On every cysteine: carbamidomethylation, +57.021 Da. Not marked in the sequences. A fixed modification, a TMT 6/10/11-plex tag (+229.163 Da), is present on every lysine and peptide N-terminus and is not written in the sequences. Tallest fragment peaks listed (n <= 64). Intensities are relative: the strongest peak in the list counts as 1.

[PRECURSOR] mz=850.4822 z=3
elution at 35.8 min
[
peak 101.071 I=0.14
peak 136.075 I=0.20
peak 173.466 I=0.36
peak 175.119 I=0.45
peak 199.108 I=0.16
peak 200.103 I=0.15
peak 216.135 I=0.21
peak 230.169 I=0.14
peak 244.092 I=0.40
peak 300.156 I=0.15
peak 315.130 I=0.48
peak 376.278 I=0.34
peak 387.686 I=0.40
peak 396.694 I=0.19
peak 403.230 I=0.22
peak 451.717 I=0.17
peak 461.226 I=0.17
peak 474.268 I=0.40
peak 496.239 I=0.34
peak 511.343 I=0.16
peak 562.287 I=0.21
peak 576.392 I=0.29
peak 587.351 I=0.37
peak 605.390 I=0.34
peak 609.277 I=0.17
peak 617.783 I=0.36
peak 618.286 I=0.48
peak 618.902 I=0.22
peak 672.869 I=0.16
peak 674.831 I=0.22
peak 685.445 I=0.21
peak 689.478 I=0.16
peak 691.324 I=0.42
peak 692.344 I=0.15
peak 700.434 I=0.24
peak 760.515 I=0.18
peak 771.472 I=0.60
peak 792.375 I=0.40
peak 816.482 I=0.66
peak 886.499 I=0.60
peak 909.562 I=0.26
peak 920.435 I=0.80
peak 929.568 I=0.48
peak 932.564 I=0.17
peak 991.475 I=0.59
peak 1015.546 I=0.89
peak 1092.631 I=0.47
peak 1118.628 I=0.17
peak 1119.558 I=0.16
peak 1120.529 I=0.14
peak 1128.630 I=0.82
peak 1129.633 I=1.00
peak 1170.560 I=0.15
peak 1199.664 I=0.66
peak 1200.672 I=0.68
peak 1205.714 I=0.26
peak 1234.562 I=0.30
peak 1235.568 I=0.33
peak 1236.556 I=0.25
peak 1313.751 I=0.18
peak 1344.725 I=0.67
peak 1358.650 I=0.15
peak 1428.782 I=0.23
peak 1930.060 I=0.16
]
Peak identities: 136.075 (Y immonium), 230.169 (intact tag), 244.092 (int GEG), 300.156 (int DAL), 376.278 (y1), 576.392 (y3), 605.390 (b3), 672.869 (y11^2+), 689.478 (y4), 760.515 (y5), 816.482 (b5), 929.568 (b6), 932.564 (y7), 1092.631 (b7), 1118.628 (y9), 1205.714 (b8), 1344.725 (y11)
Rank 1: VYLPNIYIPEGEGDALSLK, probability 99%
Modified residues: only the fixed ones | Intensity explained: 24% | Cleavages seen: 11 of 18 | Taxon: Chlamydomonas reinhardtii | Precursor neutral mass: 2548.425 Da | Residues whose order the peaks leave open: V1-L3, P4-N5, P9-E10, G11-E12, G13-D14, S17-L18
Looks chimeric with: QGM[+15.9949]ETQAQDLALEDAILALDR/3 at m/z 849.44, with 175.119 (y1), 403.230 (y3), 474.268 (y4), 562.287 (b3), 587.351 (y5), 700.434 (y6), 771.472 (y7), 792.375 (b5), 886.499 (y8), 920.435 (b6), 991.475 (b7), 1015.546 (y9), 1128.630 (y10), 1199.664 (y11), 1234.562 (b9)

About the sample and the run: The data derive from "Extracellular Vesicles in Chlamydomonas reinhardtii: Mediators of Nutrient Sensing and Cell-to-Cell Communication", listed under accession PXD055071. The sample derives from Chlamydomonas reinhardtii. Proteins were digested with trypsin. Tandem mass spectra were obtained on Orbitrap Fusion by means of HCD fragmentation.